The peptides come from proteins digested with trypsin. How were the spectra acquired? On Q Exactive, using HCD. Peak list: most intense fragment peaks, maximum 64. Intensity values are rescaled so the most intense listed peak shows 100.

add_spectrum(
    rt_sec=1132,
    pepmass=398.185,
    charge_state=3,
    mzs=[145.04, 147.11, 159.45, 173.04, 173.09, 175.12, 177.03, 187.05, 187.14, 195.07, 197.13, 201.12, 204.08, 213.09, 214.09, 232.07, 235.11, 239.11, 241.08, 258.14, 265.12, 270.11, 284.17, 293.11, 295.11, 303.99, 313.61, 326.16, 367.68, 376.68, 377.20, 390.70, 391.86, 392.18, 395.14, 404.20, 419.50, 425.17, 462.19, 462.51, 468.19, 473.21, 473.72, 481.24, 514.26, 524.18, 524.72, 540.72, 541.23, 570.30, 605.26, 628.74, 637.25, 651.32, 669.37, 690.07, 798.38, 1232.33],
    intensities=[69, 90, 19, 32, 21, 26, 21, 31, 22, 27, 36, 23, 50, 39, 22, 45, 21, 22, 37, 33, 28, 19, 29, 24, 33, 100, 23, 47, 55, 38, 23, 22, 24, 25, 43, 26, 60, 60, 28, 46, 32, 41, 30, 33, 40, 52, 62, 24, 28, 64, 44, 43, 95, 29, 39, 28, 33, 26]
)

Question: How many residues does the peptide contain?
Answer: It contains 10 residues.

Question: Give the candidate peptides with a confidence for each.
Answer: C(+57.02)AYEVSQAHK (confident, 99%)

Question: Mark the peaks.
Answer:
ion	m/z
y1	147.11
y2	284.17
y5	570.30
y6	669.37
y8^2	481.24
b2	232.07
b3	395.14
b4	524.18
y7-H2O^2	390.70
a2	204.08
precursor-H2O^3	392.18